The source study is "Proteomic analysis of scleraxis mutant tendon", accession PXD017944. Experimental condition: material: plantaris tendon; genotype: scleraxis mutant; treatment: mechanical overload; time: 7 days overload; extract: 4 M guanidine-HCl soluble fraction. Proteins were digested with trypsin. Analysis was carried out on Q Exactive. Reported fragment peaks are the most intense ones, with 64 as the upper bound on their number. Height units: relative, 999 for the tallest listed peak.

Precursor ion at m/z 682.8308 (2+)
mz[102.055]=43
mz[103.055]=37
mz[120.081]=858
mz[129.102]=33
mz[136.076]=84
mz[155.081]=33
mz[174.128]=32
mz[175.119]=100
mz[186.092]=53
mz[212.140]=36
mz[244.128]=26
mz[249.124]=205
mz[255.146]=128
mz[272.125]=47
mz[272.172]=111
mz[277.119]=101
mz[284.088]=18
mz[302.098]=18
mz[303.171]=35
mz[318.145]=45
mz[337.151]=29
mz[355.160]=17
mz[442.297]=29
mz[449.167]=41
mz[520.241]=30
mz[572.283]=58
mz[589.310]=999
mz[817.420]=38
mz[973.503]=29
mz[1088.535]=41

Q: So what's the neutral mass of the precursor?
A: In daltons, 1363.647, from (m/z − 1.00728) × 2.

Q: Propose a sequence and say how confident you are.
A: FEDGVLDPGYPR
Match confidence: 99%
Also possible: none

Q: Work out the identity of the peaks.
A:
* 589.31 = y5
* 120.08 = imm. F
* 249.12 = a2
* 255.15 = y2-17
* 272.17 = y2
* 277.12 = b2
* 175.12 = y1
* 136.08 = imm. Y
* 572.28 = y5-17
* 272.13 = internal DGV
* 318.15 = internal PGY
* 102.06 = imm. E
* 449.17 = b4
* 1088.54 = y10
* 817.42 = y7
* 155.08 = internal PG
* 973.50 = y9
* 284.09 = internal EDG-18
* 302.10 = internal EDG

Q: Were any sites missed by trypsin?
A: Zero.

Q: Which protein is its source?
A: Vitronectin (Vtn, P29788), residues 229 to 240.

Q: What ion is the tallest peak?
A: Ion: y5. m/z: 589.310. Corresponds to the last 5 residues (PGYPR), charge 1+.